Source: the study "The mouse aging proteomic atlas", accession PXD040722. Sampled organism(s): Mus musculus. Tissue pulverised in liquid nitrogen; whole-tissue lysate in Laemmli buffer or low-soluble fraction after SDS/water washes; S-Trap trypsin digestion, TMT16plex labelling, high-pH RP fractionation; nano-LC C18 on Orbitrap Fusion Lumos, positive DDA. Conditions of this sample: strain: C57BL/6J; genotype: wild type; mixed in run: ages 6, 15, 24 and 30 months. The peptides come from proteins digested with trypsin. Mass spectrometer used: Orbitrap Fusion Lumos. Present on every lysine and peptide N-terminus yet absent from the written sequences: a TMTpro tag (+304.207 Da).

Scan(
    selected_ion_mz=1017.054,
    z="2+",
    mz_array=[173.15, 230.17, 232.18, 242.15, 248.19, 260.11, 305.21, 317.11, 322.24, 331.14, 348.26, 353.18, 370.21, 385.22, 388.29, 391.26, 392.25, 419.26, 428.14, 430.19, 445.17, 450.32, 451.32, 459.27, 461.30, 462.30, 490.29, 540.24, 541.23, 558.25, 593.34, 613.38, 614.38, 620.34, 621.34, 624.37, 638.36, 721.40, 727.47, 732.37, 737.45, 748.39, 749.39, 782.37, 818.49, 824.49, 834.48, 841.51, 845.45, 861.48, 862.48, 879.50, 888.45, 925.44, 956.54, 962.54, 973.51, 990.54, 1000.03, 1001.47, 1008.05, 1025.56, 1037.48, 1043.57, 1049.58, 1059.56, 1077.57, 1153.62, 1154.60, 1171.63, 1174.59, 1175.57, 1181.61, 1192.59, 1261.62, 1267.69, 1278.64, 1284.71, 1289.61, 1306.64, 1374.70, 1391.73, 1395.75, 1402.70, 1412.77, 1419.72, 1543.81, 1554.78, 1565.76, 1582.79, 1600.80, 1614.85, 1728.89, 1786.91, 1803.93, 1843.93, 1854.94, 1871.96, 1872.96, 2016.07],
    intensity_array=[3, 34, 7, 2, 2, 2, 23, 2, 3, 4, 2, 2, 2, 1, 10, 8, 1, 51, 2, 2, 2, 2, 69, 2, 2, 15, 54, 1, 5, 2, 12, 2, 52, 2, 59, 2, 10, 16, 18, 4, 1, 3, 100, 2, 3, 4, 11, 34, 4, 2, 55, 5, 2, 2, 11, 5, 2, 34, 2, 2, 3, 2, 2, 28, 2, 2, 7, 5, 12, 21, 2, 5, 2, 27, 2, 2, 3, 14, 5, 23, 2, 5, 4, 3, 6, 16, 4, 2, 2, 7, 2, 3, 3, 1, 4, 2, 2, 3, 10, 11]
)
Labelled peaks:
451.32,y1
614.38,y2
727.47,y3
841.51,y4
956.54,y5
1043.57,y6
1171.63,y7
1284.71,y8
1412.77,y9
1543.81,y10
1614.85,y11
419.26,b1
490.29,b2
621.34,b3
749.39,b4
862.48,b5
990.54,b6
1077.57,b7
1192.59,b8
1306.64,b9
1419.72,b10
1582.79,b11
824.49,y4-NH3
1025.56,y6-H2O
1153.62,y7-H2O
1154.60,y7-NH3
1267.69,y8-NH3
1395.75,y9-NH3
732.37,b4-NH3
845.45,b5-NH3
973.51,b6-NH3
1059.56,b7-H2O
1174.59,b8-H2O
1175.57,b8-NH3
1289.61,b9-NH3
1402.70,b10-NH3
1565.76,b11-NH3
391.26,a1
462.30,a2
593.34,a3
721.40,a4
834.48,a5
962.54,a6
1049.58,a7
1278.64,a9
1391.73,a10
1554.78,a11
1008.05,precursor-H2O 2+
242.15,int(QI)
260.11,int(MQ)
317.11,int(SDN)
331.14,int(AMQ)
370.21,int(QIQ)
430.19,int(SDNL)
445.17,int(QSDN)
305.21,intact tag
Best match: NAMQIQSDNLYK, 0.99
Theoretical neutral mass: 2032.0909 Da; Matched intensity: 84%; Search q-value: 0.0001; Residues the ladder does not order: none